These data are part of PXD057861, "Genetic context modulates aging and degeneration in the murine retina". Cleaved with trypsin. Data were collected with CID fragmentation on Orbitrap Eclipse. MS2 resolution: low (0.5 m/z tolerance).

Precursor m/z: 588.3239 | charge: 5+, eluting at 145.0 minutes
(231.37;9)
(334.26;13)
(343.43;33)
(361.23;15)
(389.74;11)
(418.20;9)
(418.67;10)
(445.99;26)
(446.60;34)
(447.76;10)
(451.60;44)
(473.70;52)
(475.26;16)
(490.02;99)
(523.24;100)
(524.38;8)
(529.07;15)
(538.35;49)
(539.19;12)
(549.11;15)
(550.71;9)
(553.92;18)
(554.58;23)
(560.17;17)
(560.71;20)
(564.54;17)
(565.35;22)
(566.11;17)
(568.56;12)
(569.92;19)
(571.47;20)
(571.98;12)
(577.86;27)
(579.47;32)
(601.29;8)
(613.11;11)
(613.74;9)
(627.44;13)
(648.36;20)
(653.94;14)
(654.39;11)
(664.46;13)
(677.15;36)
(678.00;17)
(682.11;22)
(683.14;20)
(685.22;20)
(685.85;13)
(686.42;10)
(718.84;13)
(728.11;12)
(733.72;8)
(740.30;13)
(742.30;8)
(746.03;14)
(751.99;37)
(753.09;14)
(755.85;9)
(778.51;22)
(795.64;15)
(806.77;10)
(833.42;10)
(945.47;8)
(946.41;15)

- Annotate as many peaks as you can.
  538.35 y2+ +SK(tmtpro) | 343.43 y3++ +F | 577.86 y7++ | 742.30 y10++ +EQA | 418.20 b1+ +(tmtpro)-L | 565.35 b2+ +F | 664.46 b3+ +V | 778.51 b5+ +GG | 490.02 b7++ +LS | 539.19 y2+ isotope

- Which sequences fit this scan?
    (tmtpro)-LFVGGLSFDTNEQALEQVFSK(tmtpro), confident, 99%

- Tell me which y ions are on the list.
  y2, y3, y7 and y10.